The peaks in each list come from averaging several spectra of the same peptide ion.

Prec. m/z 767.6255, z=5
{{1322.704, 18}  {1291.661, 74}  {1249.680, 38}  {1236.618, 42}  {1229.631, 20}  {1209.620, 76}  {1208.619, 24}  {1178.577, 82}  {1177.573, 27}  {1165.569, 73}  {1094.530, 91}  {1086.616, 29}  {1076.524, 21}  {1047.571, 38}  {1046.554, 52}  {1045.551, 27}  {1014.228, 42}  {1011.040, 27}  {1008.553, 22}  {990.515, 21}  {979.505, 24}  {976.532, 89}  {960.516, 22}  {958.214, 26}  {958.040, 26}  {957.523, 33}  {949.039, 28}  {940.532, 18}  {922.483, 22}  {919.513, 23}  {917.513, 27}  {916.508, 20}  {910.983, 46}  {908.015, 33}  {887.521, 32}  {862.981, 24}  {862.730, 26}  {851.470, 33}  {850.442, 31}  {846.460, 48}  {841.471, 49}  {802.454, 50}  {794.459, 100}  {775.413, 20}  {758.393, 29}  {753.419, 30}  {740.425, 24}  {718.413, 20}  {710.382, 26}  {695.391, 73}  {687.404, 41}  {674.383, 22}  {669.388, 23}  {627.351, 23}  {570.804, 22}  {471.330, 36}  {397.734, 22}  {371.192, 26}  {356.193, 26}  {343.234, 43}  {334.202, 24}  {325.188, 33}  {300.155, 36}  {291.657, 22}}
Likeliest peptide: C[Carbamidomethyl]VKPPIVIGDISRPAPITVEWAKYAQSLTDKPVKG
Confidence: 0.90
Molecular formula: C175H285N45O49S; Calculated mass: 3833.0914 Da; Bonds covered: 12 of 34; Protein: 5-methyltetrahydropteroyltriglutamate--homocysteine methyltransferase (metE, P25665); Position in protein: 516-550; Taxon: Escherichia coli
Assigned peaks: 291.657 -> b5++ | 397.734 -> b7++ | 695.391 -> b6 | 718.413 -> b13++ | 753.419 -> y14++ | 794.459 -> b7 | 802.454 -> b15++ | 846.460 -> y15++ | 910.983 -> y16++ | 949.039 -> b18-H2O++ | 957.523 -> y26+++ | 958.040 -> b18++ | 960.516 -> y17++ | 976.532 -> y27+++ | 1011.040 -> y18++ | 1014.228 -> y28+++

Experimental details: The sample analysed here came from Escherichia coli. Note that fragmentation was by HCD.